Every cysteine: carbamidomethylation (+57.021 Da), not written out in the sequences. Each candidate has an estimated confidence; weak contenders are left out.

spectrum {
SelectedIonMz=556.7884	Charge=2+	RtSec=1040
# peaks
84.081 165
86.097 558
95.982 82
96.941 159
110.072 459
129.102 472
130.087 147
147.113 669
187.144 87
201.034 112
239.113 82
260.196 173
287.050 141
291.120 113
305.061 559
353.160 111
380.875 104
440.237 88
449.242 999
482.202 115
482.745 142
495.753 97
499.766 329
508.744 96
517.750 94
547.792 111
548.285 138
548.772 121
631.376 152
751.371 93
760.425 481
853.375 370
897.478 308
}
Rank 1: NTHETAQAIK (99%)
Elemental formula: C46H77N15O17
Calculated monoisotopic mass: 1111.5622 Da
Matched intensity: 72%
Bond coverage: 6 of 9
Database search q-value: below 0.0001
Source protein: Large ribosomal subunit protein uL22 (RpL17, Q9W3W8)
Location: 28-37
Measured neutral mass: 1111.562 Da
Peak annotations:
imm(K-NH3)	84.081
imm(L/I)	86.097
imm(H)	110.072
y1-H2O	129.102
y1-NH3	130.087
y1	147.113
internal TH	239.113
y2	260.196
b3	353.160
y8-H2O(2+)	440.237
y8(2+)	449.242
b4	482.202
y9(2+)	499.766
y6	631.376
y7	760.425
b8	853.375
y8	897.478

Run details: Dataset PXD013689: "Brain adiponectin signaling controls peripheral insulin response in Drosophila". The sample was obtained from Drosophila melanogaster. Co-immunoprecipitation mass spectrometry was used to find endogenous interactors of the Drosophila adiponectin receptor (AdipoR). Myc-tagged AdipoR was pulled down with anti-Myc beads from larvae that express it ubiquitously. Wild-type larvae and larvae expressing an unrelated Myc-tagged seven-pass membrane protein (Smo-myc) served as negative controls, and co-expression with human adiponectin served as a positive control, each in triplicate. Sample conditions: material: whole larvae lysate; extract: anti-Myc immunoprecipitation. Digestion enzyme: trypsin. Spectra were acquired on Q Exactive.